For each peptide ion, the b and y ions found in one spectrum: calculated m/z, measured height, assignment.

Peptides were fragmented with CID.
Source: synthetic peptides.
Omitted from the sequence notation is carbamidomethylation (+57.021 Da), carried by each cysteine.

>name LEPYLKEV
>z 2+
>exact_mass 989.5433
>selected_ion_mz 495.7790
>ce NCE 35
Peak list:
243.134 | 41 b2
244.658 | 4 y4++
247.129 | 1 y2
375.224 | 75 y3
437.239 | 15 b7++
616.334 | 11 b5
744.429 | 4 b6
748.424 | 100 y6
873.472 | 3 b7
//

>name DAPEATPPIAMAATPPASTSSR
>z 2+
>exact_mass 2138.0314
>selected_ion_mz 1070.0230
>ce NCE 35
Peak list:
450.231 | 2 y4
484.204 | 1 b5
537.263 | 2 y5
585.251 | 10 b6
705.353 | 2 y7
777.901 | 45 y16++
802.405 | 100 y8
828.425 | 3 y17++
863.943 | 2 y18++
892.441 | 6 b9
903.453 | 17 y9
963.478 | 6 b10
974.490 | 7 y10
976.991 | 29 y20++
1012.510 | 2 y21++
1045.527 | 8 y11
1094.519 | 5 b11
1165.556 | 4 b12
1176.568 | 10 y12
1236.593 | 11 b13
1247.605 | 11 y13
1337.641 | 60 b14
1457.742 | 4 y15
1554.794 | 54 y16
1602.783 | 2 b17
1655.842 | 7 y17
1689.815 | 1 b18
//

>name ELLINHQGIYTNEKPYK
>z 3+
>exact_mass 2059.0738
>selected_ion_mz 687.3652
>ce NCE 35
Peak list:
243.134 | 7 b2
268.166 | 4 y4++
310.176 | 4 y2
356.218 | 14 b3
360.706 | 7 b6++
389.708 | 7 y6++
407.229 | 21 y3
424.735 | 11 b7++
440.232 | 18 y7++
453.246 | 11 b8++
469.302 | 11 b4
509.788 | 14 b9++
521.764 | 36 y8++
535.324 | 21 y4
578.306 | 18 y9++
583.345 | 4 b5
591.319 | 14 b10++
606.817 | 64 y10++
641.843 | 43 b11++
664.366 | 18 y5
698.865 | 7 b12++
720.404 | 11 b6
739.375 | 29 y12++
763.386 | 11 b13++
778.409 | 18 y6
796.397 | 100 y13++
827.433 | 39 b14++
848.462 | 7 b7
852.939 | 71 y14++
875.960 | 7 b15++
879.457 | 25 y7
905.484 | 14 b8
909.481 | 71 y15++
957.491 | 25 b16++
966.023 | 18 y16++
1018.568 | 14 b9
1042.520 | 25 y8
1155.604 | 4 y9
//